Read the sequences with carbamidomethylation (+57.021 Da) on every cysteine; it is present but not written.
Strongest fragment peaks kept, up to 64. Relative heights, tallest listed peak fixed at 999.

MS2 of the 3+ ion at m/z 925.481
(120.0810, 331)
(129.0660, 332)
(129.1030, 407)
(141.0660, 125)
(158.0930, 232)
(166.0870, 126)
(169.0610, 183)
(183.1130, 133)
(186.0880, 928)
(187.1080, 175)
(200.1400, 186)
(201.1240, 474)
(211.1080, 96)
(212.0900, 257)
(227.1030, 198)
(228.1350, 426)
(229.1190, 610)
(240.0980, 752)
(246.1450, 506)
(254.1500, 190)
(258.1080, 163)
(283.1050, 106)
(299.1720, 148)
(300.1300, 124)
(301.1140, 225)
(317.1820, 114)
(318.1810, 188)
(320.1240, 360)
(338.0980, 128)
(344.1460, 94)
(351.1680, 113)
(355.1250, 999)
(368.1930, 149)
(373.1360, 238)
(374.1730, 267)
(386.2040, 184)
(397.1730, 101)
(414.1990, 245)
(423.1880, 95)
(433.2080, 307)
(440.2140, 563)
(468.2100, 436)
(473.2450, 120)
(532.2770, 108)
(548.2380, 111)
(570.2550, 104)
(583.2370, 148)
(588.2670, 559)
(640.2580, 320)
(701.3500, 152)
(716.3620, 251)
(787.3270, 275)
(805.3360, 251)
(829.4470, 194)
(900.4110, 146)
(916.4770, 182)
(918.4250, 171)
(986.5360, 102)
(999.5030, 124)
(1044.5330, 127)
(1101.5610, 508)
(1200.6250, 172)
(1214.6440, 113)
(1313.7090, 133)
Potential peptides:
1) EQDIDGFLVGGASLKPEFVDIINANL [uncertain, 60%]
2) other [uncertain, 40%]
Neutral mass: 2773.421 Da
Fragment ions:
246.1450  y2
317.1820  y3
258.1080  b2
373.1360  b3
805.3360  b7
918.4250  b8
228.1350  y2-H2O
229.1190  y2-NH3
299.1720  y3-H2O
414.1990  y4-NH3
240.0980  b2-H2O
355.1250  b3-H2O
468.2100  b4-H2O
583.2370  b5-H2O
640.2580  b6-H2O
787.3270  b7-H2O
900.4110  b8-H2O
186.0880  int GGA
300.1300  int NAN
318.1810  int GFL
320.1240  int DGF
344.1460  int DID
374.1730  int PEF
433.2080  int IDGF
588.2670  int PEFVD
701.3500  int PEFVDI
120.0810  imm F

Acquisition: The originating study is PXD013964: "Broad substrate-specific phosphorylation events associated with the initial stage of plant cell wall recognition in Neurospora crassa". Sample: Neurospora crassa. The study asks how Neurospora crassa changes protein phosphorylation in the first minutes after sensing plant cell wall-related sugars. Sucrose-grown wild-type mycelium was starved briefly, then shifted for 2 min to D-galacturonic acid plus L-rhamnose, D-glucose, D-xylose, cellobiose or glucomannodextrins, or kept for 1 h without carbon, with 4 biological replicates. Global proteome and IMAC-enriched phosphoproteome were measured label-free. Conditions of this sample: strain: FGSC 2489; genotype: wild type; medium: Vogel's salts, pre-grown on 2% sucrose; treatment: D-galacturonic acid + L-rhamnose; dose: 1 mM each; time: 2 minute. Proteins were subjected to digestion with trypsin. Acquisition was done on Q Exactive.